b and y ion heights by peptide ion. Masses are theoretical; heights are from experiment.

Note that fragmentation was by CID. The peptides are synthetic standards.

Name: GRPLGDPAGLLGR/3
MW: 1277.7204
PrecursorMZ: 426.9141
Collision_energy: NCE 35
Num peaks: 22
229.658 20 y4²⁺
232.140 220 y2
258.169 20 y5²⁺
298.661 40 b6²⁺
342.214 659 y7²⁺
345.224 330 y3
347.188 240 b7²⁺
382.706 999 b8²⁺
399.727 20 y8²⁺
411.217 210 b9²⁺
458.309 130 y4
467.759 659 b10²⁺
481.288 10 b5
515.330 749 y5
524.301 340 b11²⁺
533.306 10 y11²⁺
552.812 20 b12²⁺
586.367 80 y6
596.315 290 b6
683.420 30 y7
764.405 20 b8
821.426 30 b9

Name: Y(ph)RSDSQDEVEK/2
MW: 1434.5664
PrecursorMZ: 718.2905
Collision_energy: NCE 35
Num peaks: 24
276.155 140 y2
375.224 230 y3
400.138 10 b2
417.696 20 y7²⁺
466.661 180 b7²⁺
475.209 30 y8²⁺
487.170 90 b3
504.266 599 y4
518.725 70 y9²⁺
580.716 130 b9²⁺
596.776 90 y10²⁺
602.197 719 b4
619.293 300 y5
645.238 190 b10²⁺
689.229 300 b5
817.288 100 b6
834.384 619 y7
932.315 999 b7
949.411 30 y8
1036.443 70 y9
1061.357 539 b8
1160.426 669 b9
1192.544 90 y10
1289.468 599 b10

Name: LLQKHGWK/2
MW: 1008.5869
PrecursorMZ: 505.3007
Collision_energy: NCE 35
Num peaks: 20
147.113 40 y1
227.175 300 b2
242.168 50 b4²⁺
264.140 30 y4²⁺
328.187 20 y5²⁺
333.192 140 y2
339.208 10 b6²⁺
355.234 300 b3
390.214 470 y3
392.217 430 y6²⁺
432.248 180 b7²⁺
448.759 709 y7²⁺
483.329 280 b4
527.273 999 y4
620.388 90 b5
655.367 599 y5
677.409 140 b6
783.426 949 y6
863.489 589 b7
896.510 50 y7

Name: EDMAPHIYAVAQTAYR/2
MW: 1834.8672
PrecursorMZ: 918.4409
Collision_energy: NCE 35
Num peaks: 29
338.182 20 y2
376.117 20 b3
409.219 20 y3
510.267 40 y4
638.326 80 y5
646.841 80 y11²⁺
663.811 90 b12²⁺
681.266 110 b6
695.367 609 y12²⁺
709.363 250 y6
730.886 60 y13²⁺
794.350 250 b7
796.406 430 y14²⁺
808.431 170 y7
853.920 70 y15²⁺
879.468 320 y8
957.413 100 b8
1028.451 80 b9
1042.532 999 y9
1127.519 100 b10
1155.616 350 y10
1198.556 40 b11
1292.675 90 y11
1326.615 40 b12
1389.727 360 y12
1427.662 10 b13
1460.765 10 y13
1498.699 10 b14
1661.763 20 b15

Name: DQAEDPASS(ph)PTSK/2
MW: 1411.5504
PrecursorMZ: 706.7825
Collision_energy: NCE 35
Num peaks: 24
234.145 30 y2
244.093 340 b2
315.130 210 b3
335.193 10 y3
427.686 90 y8²⁺
432.245 120 y4
444.173 220 b4
485.200 30 y9²⁺
559.199 470 b5
585.240 100 y11²⁺
599.244 410 y5
649.269 999 y12²⁺
656.252 30 b6
686.276 150 y6
727.289 120 b7
757.313 70 y7
814.321 140 b8
854.366 929 y8
969.392 569 y9
981.320 20 b9
1098.435 90 y10
1169.472 440 y11
1179.420 20 b11
1266.452 30 b12

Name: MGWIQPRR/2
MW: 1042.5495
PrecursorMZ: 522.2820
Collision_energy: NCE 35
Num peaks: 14
175.119 480 y1
189.069 80 b2
331.220 80 y2
335.211 200 y5²⁺
375.149 999 b3
428.273 919 y3
435.226 120 b7²⁺
456.762 559 y7²⁺
488.233 200 b4
556.331 240 y4
616.291 200 b5
669.415 160 y5
869.445 879 b7
912.516 160 y7

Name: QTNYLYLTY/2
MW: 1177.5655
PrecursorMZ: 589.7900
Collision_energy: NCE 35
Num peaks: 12
182.081 160 y1
283.129 320 y2
344.156 10 b3
396.213 699 y3
507.220 60 b4
559.276 330 y4
620.304 270 b5
672.360 40 y5
783.367 999 b6
835.424 10 y6
896.451 400 b7
997.499 440 b8

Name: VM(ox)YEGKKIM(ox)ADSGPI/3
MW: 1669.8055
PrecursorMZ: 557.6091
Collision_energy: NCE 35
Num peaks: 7
229.155 60 y2
539.217 30 b4
649.810 30 b11²⁺
693.326 20 b12²⁺
712.858 80 y13²⁺
721.836 999 b13²⁺
770.363 50 b14²⁺

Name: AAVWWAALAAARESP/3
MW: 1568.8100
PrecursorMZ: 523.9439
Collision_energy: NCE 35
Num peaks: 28
203.103 33 y2
242.150 22 b3
244.627 22 y4²⁺
315.664 55 y6²⁺
332.145 33 y3
351.182 78 y7²⁺
407.725 67 y8²⁺
428.229 78 b4
443.243 44 y9²⁺
478.762 155 y10²⁺
488.246 278 y4
559.283 178 y5
571.801 22 y11²⁺
614.309 44 b5
619.843 322 b12²⁺
630.321 200 y6
664.841 189 y12²⁺
684.365 344 b13²⁺
685.346 133 b6
701.358 67 y7
714.375 167 y13²⁺
727.881 999 b14²⁺
749.894 22 y14²⁺
756.383 78 b7
869.467 78 b8
940.504 55 b9
1011.541 22 b10
1082.578 44 b11

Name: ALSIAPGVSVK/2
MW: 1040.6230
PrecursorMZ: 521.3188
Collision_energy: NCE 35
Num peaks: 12
185.128 50 b2
272.160 40 b3
333.213 20 y3
385.245 20 b4
429.258 999 y9²⁺
456.282 50 b5
489.303 80 y5
586.356 130 y6
657.393 110 y7
709.424 10 b8
770.477 40 y8
857.509 180 y9

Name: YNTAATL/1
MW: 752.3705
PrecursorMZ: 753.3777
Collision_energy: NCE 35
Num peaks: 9
233.150 17 y2
278.114 86 b2
304.187 34 y3
375.224 34 y4
379.161 121 b3
450.198 172 b4
476.271 362 y5
521.235 879 b5
622.283 999 b6

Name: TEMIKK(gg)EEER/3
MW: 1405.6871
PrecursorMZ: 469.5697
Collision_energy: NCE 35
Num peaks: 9
231.098 110 b2
304.162 30 y2
362.138 20 b3
402.696 10 y5²⁺
433.204 20 y3
523.285 140 y7²⁺
562.247 10 y4
588.806 999 y8²⁺
653.327 50 y9²⁺

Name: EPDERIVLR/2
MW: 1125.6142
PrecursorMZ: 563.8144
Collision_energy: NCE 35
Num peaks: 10
175.119 30 y1
288.203 20 y2
328.732 110 y5²⁺
387.271 30 y3
393.253 849 y6²⁺
450.767 250 y7²⁺
499.293 999 y8²⁺
500.355 70 y4
656.457 20 y5
952.510 40 b8